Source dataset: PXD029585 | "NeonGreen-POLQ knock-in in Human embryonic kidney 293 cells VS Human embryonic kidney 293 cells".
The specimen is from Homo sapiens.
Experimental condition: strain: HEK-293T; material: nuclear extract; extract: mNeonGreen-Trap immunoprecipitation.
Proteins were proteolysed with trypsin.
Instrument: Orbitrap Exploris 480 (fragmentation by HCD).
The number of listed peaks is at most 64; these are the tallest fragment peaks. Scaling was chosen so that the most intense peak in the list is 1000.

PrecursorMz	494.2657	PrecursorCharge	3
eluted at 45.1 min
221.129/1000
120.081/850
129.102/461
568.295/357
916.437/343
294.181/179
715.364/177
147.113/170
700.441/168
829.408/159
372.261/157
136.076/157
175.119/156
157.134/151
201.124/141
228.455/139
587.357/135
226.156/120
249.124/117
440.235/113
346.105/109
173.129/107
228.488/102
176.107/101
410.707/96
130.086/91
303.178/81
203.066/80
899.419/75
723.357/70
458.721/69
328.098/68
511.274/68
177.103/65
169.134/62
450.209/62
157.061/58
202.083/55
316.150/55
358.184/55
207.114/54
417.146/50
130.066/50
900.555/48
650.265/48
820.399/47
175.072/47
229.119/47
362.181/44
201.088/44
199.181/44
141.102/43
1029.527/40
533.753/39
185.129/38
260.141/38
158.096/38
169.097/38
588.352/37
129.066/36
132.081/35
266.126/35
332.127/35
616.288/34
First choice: QSM[Oxidation]AFSILNTPKK
Probability correct: 0.90
Other possibilities: nothing close
PTMs: oxidation on M3
Elemental formula: C65H109N17O20S
Share of listed intensity explained: 32%
Bond coverage: 5 of 12
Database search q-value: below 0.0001
Species: Homo sapiens
Residues whose order the peaks leave open: Q1-F5, S6-I7, N9-T10, P11-K12
Peak identities: 147.113: y1 | 372.261: y3 | 587.357: y5 | 294.181: y5^2 | 700.441: y6 | 900.555: y8 | 129.102: y1-18 | 130.086: y1-17 | 346.105: b3-17 | 417.146: b4-17 | 650.265: b6-18 | 120.081: imm(F)
Another precursor seems to contribute: TFSDISNFGAHQR, 3+, precursor 493.90. Ions: 175.119: y1 | 249.124: b2 | 303.178: y2 | 511.274: y4 | 568.295: y5 | 715.364: y6 | 829.408: y7 | 1029.527: y9